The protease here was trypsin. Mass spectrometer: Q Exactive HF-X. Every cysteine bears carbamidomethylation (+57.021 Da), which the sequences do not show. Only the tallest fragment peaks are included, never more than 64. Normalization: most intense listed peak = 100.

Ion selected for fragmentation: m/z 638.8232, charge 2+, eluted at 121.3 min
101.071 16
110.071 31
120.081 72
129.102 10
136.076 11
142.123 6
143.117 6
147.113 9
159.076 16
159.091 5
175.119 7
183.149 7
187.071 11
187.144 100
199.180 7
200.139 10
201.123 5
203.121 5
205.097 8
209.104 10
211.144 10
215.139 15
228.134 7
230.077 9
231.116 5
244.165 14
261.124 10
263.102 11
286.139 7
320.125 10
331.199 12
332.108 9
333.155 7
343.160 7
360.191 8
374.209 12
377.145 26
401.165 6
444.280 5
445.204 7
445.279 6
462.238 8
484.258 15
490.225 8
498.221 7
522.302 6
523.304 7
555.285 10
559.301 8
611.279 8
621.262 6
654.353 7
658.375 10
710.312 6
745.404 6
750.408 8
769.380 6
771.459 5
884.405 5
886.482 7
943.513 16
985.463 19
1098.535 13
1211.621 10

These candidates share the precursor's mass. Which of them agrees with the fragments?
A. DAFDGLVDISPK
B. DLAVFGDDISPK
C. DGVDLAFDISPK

The answer is DAFDGLVDISPK, option A. b and y ion matches: 8 for A, 5 for B and 5 for C.

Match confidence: 99%
Fragment matches: 120.08: Imm-F; 129.10: y1-H2O; 147.11: y1; 159.08: a2; 187.07: b2; 244.17: y2; 286.14: internal DGL; 320.13: internal FDG; 331.20: y3; 444.28: y4; 658.38: y6; 771.46: y7; 943.51: y9